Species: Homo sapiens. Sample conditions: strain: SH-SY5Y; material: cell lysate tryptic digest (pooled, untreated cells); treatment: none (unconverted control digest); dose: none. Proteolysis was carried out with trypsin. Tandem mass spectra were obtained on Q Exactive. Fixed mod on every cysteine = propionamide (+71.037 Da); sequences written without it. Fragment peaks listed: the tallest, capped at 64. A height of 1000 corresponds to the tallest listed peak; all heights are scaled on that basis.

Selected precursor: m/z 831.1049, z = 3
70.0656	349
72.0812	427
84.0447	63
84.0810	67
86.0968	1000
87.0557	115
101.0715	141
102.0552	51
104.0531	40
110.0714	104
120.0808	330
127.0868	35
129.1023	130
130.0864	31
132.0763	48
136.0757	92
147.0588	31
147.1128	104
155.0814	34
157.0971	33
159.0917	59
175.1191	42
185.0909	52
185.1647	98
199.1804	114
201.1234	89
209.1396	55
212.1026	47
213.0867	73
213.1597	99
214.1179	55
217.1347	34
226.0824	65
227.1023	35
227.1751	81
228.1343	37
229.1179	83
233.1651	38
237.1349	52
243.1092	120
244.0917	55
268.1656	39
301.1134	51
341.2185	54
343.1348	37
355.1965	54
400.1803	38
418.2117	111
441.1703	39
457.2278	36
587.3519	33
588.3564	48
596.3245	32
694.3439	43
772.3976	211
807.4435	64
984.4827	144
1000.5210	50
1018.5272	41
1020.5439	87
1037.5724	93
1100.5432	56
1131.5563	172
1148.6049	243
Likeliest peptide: IDTHNIIVNQLVFPDPEKPCK 99%
PTMs: only the fixed ones
Molecular formula: C112H179N29O33S
Precursor mass error: -0.5 ppm
Intensity explained: 79%
Bond coverage: 10 of 20
From protein: ATPase GET3 (GET3, O43681)
Position in protein: 270-290
Organism: Homo sapiens
Measured neutral mass: 2490.293 Da
Order not shown by the fragments: I1-D2, T3-I6, V8-N9, L11-V12, P14-D15, P16-K18, P19-C20
Assigned peaks: 70.0656 (immonium P), 72.0812 (immonium V), 84.0447 (immonium E-18), 84.0810 (immonium K-17), 86.0968 (immonium L/I), 87.0557 (immonium N), 101.0715 (immonium Q), 102.0552 (immonium E), 110.0714 (immonium H), 120.0808 (immonium F), 129.1023 (y1-18), 130.0864 (y1-17), 147.1128 (y1), 185.0909 (int(PD-28)), 185.1647 (int(IV-28)), 199.1804 (int(II-28)), 201.1234 (a2), 213.0867 (int(PD)), 213.1597 (int(IV)), 214.1179 (int(VN)), 227.1023 (int(PE)), 227.1751 (int(II)), 228.1343 (int(NI)), 229.1179 (b2), 243.1092 (int(NQ)), 341.2185 (int(NII)), 355.1965 (int(PEK)), 418.2117 (y3), 694.3439 (b6), 772.3976 (y6), 807.4435 (b7), 984.4827 (y8), 1020.5439 (b9), 1131.5563 (y9), 1148.6049 (b10)